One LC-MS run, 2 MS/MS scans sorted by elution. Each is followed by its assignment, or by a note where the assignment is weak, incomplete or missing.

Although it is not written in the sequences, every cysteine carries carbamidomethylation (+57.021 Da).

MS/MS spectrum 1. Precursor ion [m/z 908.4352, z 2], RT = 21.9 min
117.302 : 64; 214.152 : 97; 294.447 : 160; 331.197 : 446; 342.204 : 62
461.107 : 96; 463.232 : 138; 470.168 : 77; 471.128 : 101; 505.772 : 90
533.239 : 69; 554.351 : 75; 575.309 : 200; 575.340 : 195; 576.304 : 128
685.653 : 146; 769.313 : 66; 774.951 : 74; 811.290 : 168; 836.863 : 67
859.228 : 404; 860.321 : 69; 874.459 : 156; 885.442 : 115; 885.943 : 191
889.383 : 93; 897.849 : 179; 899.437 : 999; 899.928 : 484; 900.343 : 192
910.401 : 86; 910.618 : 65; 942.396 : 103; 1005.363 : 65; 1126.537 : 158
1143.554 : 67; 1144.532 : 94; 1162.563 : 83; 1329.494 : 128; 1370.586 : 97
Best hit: EALQPIHDLADEAISR + a potassium ion in place of a proton (+37.956 Da) (site open)
Match probability: 35%
Fragment matches: 575.31 = y5, 874.46 = y8, 899.44 = precursor-H2O++, 899.93 = precursor-NH3++, 942.40 = b8, 1126.54 = b10, 1370.59 = b12

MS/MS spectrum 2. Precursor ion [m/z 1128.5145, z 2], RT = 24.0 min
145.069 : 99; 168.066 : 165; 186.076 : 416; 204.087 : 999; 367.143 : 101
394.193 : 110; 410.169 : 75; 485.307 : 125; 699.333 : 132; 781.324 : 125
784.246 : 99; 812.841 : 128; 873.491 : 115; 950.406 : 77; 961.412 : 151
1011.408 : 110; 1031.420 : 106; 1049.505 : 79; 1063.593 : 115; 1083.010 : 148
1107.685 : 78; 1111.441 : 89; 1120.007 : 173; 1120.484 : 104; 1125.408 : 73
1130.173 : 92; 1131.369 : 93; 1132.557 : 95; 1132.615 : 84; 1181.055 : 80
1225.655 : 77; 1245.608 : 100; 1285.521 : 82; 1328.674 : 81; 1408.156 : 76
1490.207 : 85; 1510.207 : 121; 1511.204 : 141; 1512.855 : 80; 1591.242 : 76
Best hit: IGNIYAPEDCPDLCVNIVR with a potassium ion in place of a proton (+37.956 Da) (unlocalised)
Match probability: 40%
Fragment matches: 812.84 = y13++, 873.49 = y7, 1011.41 = b9, 1120.01 = precursor-NH3++, 1245.61 = y10

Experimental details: Enzyme: trypsin. Fragmentation method: CID.